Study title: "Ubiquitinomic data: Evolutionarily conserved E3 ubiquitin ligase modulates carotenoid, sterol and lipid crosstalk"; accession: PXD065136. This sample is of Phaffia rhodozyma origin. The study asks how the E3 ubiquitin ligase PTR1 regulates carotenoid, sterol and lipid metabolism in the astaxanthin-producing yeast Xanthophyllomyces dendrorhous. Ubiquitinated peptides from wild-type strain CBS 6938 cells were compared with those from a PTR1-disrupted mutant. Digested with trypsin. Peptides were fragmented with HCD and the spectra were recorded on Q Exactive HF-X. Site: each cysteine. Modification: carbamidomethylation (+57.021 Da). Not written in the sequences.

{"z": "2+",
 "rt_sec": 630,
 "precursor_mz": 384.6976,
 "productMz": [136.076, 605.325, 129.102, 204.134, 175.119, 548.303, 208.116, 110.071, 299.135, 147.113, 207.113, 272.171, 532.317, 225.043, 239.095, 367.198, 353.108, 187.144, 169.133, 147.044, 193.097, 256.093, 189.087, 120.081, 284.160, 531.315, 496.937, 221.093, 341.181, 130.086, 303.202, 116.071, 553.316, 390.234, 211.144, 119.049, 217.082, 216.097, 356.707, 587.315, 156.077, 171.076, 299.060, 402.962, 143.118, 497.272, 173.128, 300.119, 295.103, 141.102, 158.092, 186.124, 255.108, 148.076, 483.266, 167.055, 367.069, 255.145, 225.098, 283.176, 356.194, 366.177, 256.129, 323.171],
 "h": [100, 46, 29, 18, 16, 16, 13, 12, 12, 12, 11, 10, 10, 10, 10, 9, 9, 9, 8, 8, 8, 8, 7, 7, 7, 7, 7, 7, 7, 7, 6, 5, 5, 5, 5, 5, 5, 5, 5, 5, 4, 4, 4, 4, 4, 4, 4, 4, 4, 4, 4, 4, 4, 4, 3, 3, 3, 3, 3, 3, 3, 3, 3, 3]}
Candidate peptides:
  YGGTSVGK: almost certain
Mods: none
Elemental formula: C33H53N9O12
Precursor mass error: -0.9 ppm
Share of listed intensity explained: 46%
Bonds covered: 6 of 7
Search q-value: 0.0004
Source protein: aspartate kinase (A0A0F7SRJ3)
Order taken from the database: G3-T4
Assignments:
ion	m/z
y1-H2O	129.102
y1-NH3	130.086
Imm-Y	136.076
y1	147.113
y2-H2O	186.124
a2	193.097
y2	204.134
int GGT	216.097
b2	221.093
y3	303.202
y4	390.234
y6	548.303
y7-H2O	587.315
y7	605.325